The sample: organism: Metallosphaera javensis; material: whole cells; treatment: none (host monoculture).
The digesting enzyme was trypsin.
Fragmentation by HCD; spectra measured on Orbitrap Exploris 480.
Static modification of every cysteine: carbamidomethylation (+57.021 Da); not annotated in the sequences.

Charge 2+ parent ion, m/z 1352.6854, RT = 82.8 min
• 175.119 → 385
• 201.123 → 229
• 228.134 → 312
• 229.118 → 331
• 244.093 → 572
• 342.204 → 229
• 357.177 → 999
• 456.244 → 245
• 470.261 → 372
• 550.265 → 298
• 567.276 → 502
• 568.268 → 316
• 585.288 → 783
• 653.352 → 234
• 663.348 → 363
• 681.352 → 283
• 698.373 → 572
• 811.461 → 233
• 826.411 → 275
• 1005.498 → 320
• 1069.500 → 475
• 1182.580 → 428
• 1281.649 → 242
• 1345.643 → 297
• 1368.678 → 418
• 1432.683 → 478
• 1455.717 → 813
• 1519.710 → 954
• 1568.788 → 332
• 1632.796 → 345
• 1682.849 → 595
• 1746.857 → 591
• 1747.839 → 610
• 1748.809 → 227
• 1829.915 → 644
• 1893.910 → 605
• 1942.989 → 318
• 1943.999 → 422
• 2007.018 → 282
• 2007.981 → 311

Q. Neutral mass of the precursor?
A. 2703.356 Da. Working: subtract the proton mass 1.00728 from the m/z, then multiply by 2.

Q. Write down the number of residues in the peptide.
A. It has 22 residues.

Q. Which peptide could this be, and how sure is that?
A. EVINELLFNLSSYINEYLEM(+15.99)VR
Match confidence: 99%

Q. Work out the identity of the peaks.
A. 175.119 y1+ | 201.123 a2+ | 228.134 internal-IN | 229.118 b2+ | 244.093 internal-NE | 342.204 b3+ | 357.177 internal-INE | 456.244 b4+ | 470.261 internal-INEL | 550.265 y4+ | 567.276 b5-H2O+ | 568.268 b5-NH3+ | 585.288 b5+ | 663.348 y5+ | 681.352 b6-NH3+ | 698.373 b6+ | 811.461 b7+ | 826.411 y6+ | 1005.498 y8-CH4SO+ | 1069.500 y8+ | 1182.580 y9+ | 1281.649 y10-CH4SO+ | 1345.643 y10+ | 1368.678 y11-CH4SO+ | 1432.683 y11+ | 1455.717 y12-CH4SO+ | 1519.710 y12+ | 1568.788 y13-CH4SO+ | 1632.796 y13+ | 1682.849 y14-CH4SO+ | 1746.857 y14+ | 1829.915 y15-CH4SO+ | 1893.910 y15+ | 1942.989 y16-CH4SO+ | 1943.999 y16-CH4SO+ 13C | 2007.018 y16+

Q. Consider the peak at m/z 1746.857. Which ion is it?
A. You are looking at y14+ at m/z 1746.857, which corresponds to the last 14 residues (NLSSYINEYLEMVR), charge 1+.

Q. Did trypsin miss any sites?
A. No, none.

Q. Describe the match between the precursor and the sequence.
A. Expected m/z 1352.6806; deviation +3.6 ppm.